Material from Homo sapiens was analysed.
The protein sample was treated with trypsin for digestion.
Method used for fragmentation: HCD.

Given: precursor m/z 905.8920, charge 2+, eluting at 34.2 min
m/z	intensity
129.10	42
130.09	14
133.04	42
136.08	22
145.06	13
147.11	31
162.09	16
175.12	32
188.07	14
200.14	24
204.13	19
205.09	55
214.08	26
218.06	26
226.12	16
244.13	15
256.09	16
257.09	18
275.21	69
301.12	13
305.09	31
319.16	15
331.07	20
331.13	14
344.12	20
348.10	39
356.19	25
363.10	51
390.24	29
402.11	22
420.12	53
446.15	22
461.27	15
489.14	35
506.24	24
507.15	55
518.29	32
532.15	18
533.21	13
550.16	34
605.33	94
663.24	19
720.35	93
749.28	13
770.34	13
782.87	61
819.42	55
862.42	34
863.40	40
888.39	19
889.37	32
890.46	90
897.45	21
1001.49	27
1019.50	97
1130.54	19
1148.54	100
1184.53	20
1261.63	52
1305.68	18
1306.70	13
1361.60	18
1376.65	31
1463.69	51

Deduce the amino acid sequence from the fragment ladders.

The precursor at m/z 905.8920, charge 2+, has a neutral mass of 1809.769 Da.

y ions: C-terminus first, starting mass water plus a proton (19.018):
y1 147.11: +128.09 = K
y2 275.21: +128.10 = K
y3 390.24: +115.03 = D
y4 461.27: +71.03 = A
y5 518.29: +57.02 = G
y6 605.33: +87.04 = S
y7 720.35: +115.02 = D
y8 819.42: +99.07 = V
y9 890.46: +71.04 = A
y10 1019.50: +129.04 = E
y11 1148.54: +129.04 = E
y12 1261.63: +113.09 = L/I
y13 1376.65: +115.02 = D
y14 1463.69: +87.04 = S
MH+ - last y ion: 347.09 = residues not identified by this step

From a start of one proton (1.007), the b ions read from the N-terminal end:
b? 188.07: +187.06 = residues not identified by this step
b? 348.10: +160.03 = C(+57.02)
b? 550.16: +202.06 = a mass that would fit A + M, or D + S
b? 663.24: +113.08 = L/I

Combined: [187.06 Da]C(cam)SDLEEAVDSGADKK. These steps give only the mass of each gap. Read L as L or I.

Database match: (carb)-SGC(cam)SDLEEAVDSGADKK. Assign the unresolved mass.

187.06 Da is (carb)-SG, whose residues add up to 187.059.
Peptide mass: 1809.769 Da (calculated).

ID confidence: near certain, 99%
Interpreted peaks: 129.10 [y1-18] | 130.09 [y1-17] | 133.04 [imm. C(cam)] | 145.06 [int SG] | 147.11 [y1] | 188.07 [b2] | 218.06 [int GC(cam)] | 244.13 [int DK] | 275.21 [y2] | 305.09 [int GC(cam)S] | 331.13 [int DSGA] | 348.10 [b3] | 363.10 [int C(cam)SD] | 390.24 [y3] | 420.12 [int GC(cam)SD] | 461.27 [y4] | 518.29 [y5] | 532.15 [b5-18] | 550.16 [b5] | 605.33 [y6] | 663.24 [b6] | 720.35 [y7] | 819.42 [y8] | 890.46 [y9] | 1001.49 [y10-18] | 1019.50 [y10] | 1130.54 [y11-18] | 1148.54 [y11] | 1261.63 [y12] | 1376.65 [y13] | 1463.69 [y14]